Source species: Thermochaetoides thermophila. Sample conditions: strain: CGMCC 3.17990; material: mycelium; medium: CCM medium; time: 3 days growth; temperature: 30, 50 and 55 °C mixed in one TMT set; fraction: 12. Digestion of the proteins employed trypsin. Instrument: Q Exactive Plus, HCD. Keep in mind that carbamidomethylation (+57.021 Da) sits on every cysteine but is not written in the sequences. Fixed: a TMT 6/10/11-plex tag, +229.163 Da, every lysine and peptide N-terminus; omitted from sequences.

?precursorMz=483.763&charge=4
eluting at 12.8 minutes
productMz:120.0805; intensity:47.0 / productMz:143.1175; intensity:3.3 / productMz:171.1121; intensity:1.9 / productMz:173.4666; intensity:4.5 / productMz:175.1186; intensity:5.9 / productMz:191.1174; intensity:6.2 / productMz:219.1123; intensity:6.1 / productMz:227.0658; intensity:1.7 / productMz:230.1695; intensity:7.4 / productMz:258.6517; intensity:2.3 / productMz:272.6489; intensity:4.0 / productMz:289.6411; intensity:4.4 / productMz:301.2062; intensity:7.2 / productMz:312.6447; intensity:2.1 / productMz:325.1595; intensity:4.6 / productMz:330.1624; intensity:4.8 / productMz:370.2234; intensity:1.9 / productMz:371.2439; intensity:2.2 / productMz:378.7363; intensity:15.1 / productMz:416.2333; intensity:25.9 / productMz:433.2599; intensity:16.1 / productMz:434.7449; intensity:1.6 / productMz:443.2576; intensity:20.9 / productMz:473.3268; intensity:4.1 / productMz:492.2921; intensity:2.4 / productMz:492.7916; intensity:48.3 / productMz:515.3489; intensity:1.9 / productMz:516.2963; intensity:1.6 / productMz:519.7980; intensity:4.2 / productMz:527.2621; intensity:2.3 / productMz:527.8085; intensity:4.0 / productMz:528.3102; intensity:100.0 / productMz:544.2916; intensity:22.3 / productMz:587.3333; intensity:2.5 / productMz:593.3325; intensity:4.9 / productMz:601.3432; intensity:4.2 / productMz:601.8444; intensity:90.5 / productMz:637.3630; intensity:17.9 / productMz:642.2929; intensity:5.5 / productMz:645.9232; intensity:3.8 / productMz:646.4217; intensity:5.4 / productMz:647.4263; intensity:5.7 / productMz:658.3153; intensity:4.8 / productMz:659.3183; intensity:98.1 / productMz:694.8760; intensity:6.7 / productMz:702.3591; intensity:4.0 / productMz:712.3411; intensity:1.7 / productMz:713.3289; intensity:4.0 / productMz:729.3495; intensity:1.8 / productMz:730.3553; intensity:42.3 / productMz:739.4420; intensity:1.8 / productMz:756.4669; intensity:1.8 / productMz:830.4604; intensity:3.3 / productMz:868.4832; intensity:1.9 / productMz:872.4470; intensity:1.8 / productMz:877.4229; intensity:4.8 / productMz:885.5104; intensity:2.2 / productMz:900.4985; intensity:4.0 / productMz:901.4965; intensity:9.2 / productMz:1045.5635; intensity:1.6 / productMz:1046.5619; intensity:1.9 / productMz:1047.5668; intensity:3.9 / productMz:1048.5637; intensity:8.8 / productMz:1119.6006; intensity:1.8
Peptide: ADQDAFAVESHKR [0.99]
Protein: acetyl-CoA C-acyltransferase (CTHT_0045020, G0S994)
Position in protein: 183-195
Organism: Chaetomium thermophilum
Residues the ladder does not order: S10-K12
Interpreted peaks:
m/z 528.3102: y7++
m/z 659.3183: b4+
m/z 601.8444: y8++
m/z 492.7916: y6++
m/z 120.0805: immonium F
m/z 730.3553: b5+
m/z 416.2333: b2+
m/z 544.2916: b3+
m/z 443.2576: y5++
m/z 637.3630: y9++
m/z 378.7363: y4++
m/z 230.1695: intact tag
m/z 301.2062: b1+
m/z 694.8760: y10++
m/z 191.1174: int AF-CO
m/z 219.1123: int AF
m/z 175.1186: y1+
m/z 642.2929: b4-NH3+
m/z 593.3325: y8-NH3++
m/z 877.4229: b6+
m/z 519.7980: y7-NH3++
m/z 713.3289: b5-NH3+
m/z 702.3591: a5+
m/z 143.1175: int AV-CO
m/z 527.2621: b3-NH3+
m/z 885.5104: y5+
m/z 515.3489: y2-NH3+
m/z 370.2234: y4-NH3++
m/z 171.1121: int AV
m/z 868.4832: y5-NH3+
m/z 739.4420: y4-NH3+
m/z 756.4669: y4+
m/z 712.3411: b5-H2O+
m/z 434.7449: y5-NH3++
m/z 516.2963: a3+